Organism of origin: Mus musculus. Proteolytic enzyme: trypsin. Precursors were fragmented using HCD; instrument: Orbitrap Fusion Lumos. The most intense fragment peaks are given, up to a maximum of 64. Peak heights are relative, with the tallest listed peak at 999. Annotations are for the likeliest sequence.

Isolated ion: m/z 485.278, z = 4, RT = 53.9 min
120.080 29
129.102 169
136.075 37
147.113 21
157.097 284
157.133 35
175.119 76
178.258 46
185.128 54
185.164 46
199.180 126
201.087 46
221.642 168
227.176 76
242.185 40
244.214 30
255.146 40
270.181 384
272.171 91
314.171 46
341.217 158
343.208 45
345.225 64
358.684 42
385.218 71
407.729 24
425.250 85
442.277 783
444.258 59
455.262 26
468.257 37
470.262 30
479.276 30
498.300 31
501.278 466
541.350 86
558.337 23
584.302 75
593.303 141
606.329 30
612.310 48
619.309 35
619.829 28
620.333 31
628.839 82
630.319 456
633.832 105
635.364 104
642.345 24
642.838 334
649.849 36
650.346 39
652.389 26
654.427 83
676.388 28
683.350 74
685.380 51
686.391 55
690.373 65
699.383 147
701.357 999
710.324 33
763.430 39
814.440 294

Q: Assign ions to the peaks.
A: 175.119 y1, 345.225 y3, 442.277 y4, 221.642 y4++, 541.350 y5, 654.427 y6, 385.218 b3, 498.300 b4, 635.364 b5, 468.257 b8++, 593.303 b10++, 642.838 b11++, 699.383 b12++, 425.250 y4-NH3, 584.302 b10-H2O++, 633.832 b11-H2O++, 690.373 b12-H2O++, 136.075 immonium Y

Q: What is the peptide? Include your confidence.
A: RIDLHKGDYSVLVPGLR
Chance of being right: 0.99

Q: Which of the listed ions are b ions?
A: b3, b4, b5, b8, b10, b11 and b12.

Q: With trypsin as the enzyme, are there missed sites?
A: 2 missed: after R1 and K6.

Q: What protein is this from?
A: Prolow-density lipoprotein receptor-related protein 1 (Lrp1, Q91ZX7), residues 1282 to 1298.

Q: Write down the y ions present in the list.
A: y1, y3, y4, y5 and y6.